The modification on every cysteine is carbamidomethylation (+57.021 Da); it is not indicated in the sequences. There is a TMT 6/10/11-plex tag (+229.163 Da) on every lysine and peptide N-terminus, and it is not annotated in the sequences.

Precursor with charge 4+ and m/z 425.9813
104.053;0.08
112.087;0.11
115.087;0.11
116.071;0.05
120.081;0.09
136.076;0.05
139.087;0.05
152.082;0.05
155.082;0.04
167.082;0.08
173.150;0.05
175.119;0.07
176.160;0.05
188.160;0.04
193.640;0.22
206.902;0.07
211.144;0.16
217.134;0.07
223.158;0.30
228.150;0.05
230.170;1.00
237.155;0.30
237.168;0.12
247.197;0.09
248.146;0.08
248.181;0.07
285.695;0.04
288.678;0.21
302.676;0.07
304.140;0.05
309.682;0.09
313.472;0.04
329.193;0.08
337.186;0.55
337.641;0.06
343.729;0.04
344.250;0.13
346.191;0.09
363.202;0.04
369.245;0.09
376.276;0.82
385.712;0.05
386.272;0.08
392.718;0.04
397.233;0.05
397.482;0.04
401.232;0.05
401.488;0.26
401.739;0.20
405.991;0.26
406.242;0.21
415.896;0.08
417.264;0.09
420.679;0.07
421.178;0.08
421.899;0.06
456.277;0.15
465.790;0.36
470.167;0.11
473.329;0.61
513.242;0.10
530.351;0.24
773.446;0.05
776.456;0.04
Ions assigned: y1 +K (376.276) | y2 +P (473.329) | y2^2 (237.168) | y3 +G (530.351) | y4^2 +R (343.729) | y5^2 +F (417.264) | y6^2 +P (465.790) | b1 +R (386.272) | b1^2 (193.640) | b2^2 +S (237.155) | b3^2 +M (302.676) | b2-NH3 (456.277) | b2-H2O^2 (228.150) | b4-H3PO4^2 (337.186) | b5-H3PO4^2 (385.712) | parent-H3PO4^4 (401.488) | internal GP (155.082) | internal PFR (401.232) | imm(M) (104.053) | imm(R-NH3) (112.087) | imm(F) (120.081) | tag ion (230.170) | parent-H3PO4^4 isotope (401.739)
Sequences that fit: {"RSMS[Phospho]PFRGPK": "99%"}
PTMs: phosphorylation on S4 | Chemical formula: C66[13C]8H124N19[15N]2O20PS | Backbone bonds with an ion: 9 of 9 | From protein: Membrane-associated tyrosine- and threonine-specific cdc2-inhibitory kinase (PKMYT1, Q99640) | Position in protein: 140-149 | Protein's organism: Homo sapiens | Order not fixed by the main ion series: none

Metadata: The sample was prepared from Homo sapiens. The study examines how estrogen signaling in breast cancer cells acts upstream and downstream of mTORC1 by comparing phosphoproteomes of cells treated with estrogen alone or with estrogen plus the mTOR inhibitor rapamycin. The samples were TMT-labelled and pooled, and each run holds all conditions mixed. Conditions of this sample: strain: MCF-7; material: cells; mixed conditions: estrogen; estrogen plus rapamycin. Instrument for these spectra: Q Exactive.